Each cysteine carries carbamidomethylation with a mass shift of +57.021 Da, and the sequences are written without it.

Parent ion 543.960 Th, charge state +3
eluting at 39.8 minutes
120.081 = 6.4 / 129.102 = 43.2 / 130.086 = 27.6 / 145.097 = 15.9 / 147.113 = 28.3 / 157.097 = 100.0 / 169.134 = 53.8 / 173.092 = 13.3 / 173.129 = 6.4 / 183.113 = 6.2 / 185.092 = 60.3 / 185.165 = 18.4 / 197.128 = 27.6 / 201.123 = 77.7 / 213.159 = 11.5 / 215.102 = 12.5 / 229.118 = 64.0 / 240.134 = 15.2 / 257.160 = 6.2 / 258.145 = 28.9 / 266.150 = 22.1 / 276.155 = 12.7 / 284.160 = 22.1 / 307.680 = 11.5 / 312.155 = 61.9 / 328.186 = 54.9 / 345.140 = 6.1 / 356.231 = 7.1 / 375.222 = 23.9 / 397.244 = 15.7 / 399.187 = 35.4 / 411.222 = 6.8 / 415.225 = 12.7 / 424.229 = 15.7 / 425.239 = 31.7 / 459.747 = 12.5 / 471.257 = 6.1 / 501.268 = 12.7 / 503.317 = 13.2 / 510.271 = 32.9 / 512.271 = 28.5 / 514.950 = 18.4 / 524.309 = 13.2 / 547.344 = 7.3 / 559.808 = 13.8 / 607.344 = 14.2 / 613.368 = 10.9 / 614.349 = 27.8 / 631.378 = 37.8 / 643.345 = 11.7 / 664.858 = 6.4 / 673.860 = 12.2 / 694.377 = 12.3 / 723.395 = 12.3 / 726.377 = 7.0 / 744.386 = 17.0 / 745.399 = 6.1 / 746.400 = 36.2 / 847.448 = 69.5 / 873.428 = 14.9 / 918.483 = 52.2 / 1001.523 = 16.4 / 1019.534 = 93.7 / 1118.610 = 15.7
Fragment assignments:
  147.113 y1
  276.155 y2
  375.222 y3
  503.317 y4
  631.378 y5
  746.400 y6
  847.448 y7
  424.229 y7^2
  918.483 y8
  459.747 y8^2
  1019.534 y9
  510.271 y9^2
  1118.610 y10
  559.808 y10^2
  673.860 y12^2
  723.395 y13^2
  514.950 y14^3
  185.092 b2
  284.160 b3
  399.187 b4
  512.271 b5
  129.102 y1-H2O
  130.086 y1-NH3
  258.145 y2-H2O
  613.368 y5-H2O
  614.349 y5-NH3
  307.680 y5-NH3^2
  415.225 y7-H2O^2
  1001.523 y9-H2O
  501.268 y9-H2O^2
  607.344 y11-H2O^2
  664.858 y12-H2O^2
  266.150 b3-H2O
  694.377 b7-H2O
  157.097 a2
  145.097 internal TA-CO
  169.134 internal PV-CO
  173.092 internal TA
  173.129 internal VT-CO
  183.113 internal VT-H2O
  185.165 internal LV-CO
  197.128 internal PV
  201.123 internal VT
  213.159 internal LV
  215.102 internal VD
  229.118 internal DL
  257.160 internal QK
  312.155 internal PVD
  328.186 internal VDL
  345.140 internal TDQ
  356.231 internal QKV
  425.239 internal PVDL
  471.257 internal DQKV
  524.309 internal PVDLV
Possible peptides: {"SPVDLVTATDQKVEK": "99%"}
Formula: C70H120N18O26
Explained intensity: 93%
Source protein: Inositol monophosphatase 1 (IMPA1, P29218)
Protein's organism: Homo sapiens
Precursor neutral mass: 1628.858 Da
Order not fixed by the main ion series: none

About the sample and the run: Sample origin: Homo sapiens. Fragmentation mode: HCD.